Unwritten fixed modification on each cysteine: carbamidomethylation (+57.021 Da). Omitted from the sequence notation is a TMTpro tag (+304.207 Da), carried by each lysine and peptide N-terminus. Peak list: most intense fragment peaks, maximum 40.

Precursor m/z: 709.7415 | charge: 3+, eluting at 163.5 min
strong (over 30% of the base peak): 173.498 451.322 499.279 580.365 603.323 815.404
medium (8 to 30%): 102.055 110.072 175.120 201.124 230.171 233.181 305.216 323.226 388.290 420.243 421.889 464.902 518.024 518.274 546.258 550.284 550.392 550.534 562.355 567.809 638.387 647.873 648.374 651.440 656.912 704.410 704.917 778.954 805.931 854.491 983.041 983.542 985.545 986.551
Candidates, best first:
- DLFSLKPDQSNVR (strong)
Modifications: only the fixed ones
Chemical formula: C82[13C]14H157N21[15N]4O28
Monoisotopic mass: 2126.1981 Da
Cleavages seen: 4 of 12
Source protein: Solute carrier family 12 member 7 (Slc12a7, Q9WVL3)
Protein's organism: Mus musculus
Observed mass: 2126.203 Da
Residues the ladder does not order: L2-K6, P7-D8, Q9-V12
Interpreted peaks:
175.120,y1
603.323,y5
815.404,y7
854.491,y12 2+
420.243,b1
656.912,b6 2+
305.216,tag ion

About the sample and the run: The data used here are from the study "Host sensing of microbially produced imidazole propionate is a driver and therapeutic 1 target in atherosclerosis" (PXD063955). The sample was sourced from Mus musculus. The peptides result from digestion with trypsin. Spectra were acquired by HCD fragmentation; the instrument was Orbitrap Fusion.